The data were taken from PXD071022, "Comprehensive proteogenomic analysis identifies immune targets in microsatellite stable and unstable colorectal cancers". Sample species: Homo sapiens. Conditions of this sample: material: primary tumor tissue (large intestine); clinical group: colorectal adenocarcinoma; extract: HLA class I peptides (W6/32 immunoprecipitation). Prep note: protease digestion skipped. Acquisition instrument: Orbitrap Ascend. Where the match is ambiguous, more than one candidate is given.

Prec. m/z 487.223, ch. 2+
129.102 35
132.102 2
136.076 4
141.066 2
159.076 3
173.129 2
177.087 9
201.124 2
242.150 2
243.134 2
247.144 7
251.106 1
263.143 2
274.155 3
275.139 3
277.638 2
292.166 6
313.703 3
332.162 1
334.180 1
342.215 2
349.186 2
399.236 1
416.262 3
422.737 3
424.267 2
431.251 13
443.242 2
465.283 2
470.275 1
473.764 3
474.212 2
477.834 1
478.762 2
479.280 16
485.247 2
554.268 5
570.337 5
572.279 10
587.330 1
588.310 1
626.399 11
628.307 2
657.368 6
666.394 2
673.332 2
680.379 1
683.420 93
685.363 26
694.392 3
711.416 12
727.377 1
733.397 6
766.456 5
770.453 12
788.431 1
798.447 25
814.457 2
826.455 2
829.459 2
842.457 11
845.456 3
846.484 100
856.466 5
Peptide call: GENPSHYGI (90%)
Mods: none | Formula: C42H60N12O15 | Calculated mass: 972.4301 Da | Intensity explained: 2% | Bond coverage: 2 of 8 | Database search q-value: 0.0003 | Order taken from the database: G1-N3, P4-G8
Peaks accounted for:
y1 132.102
Imm-Y 136.076
a2 159.076
y6 673.332
Further peaks fit a co-eluting peptide: KYGPIRQI, charge 2, m/z 487.79; its peaks: b2 292.166, b3 349.186, y3 416.262, y5 626.399, y6 683.420, y7 846.484